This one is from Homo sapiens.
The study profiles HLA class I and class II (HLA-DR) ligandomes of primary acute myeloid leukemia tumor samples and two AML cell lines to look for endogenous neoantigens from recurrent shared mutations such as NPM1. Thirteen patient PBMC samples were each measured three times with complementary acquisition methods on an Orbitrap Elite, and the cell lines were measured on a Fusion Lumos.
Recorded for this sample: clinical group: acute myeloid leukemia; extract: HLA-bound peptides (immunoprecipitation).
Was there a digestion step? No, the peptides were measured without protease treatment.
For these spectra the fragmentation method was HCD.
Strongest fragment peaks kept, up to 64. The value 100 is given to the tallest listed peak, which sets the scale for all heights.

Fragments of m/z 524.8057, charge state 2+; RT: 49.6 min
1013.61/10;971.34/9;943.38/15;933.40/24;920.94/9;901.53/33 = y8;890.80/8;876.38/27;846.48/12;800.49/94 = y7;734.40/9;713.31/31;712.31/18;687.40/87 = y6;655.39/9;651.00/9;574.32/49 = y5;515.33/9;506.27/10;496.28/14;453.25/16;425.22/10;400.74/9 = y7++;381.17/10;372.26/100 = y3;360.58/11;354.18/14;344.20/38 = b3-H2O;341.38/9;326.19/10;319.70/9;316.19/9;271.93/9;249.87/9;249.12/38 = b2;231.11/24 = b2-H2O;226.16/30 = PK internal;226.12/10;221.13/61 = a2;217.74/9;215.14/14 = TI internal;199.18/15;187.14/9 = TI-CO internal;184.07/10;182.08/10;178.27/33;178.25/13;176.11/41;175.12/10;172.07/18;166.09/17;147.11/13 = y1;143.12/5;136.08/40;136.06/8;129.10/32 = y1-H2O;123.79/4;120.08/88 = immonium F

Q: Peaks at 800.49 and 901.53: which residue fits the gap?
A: The residue mass of threonine (T) is 101.05, which matches the gap of 101.04.

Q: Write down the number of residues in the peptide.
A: Residues: 9.

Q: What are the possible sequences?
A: FTILSDPKK
Conf.: firm

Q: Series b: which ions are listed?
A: b2.

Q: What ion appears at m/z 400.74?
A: m/z 400.74 is assigned as y7++, that is, the last 7 residues (ILSDPKK), charge 2+.

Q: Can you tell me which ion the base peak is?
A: Identity of m/z 372.26: y3 - the last 3 residues (PKK), charge 1+.

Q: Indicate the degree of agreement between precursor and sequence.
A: Taking 524.8055 as the calculated m/z, the error equals +0.4 ppm.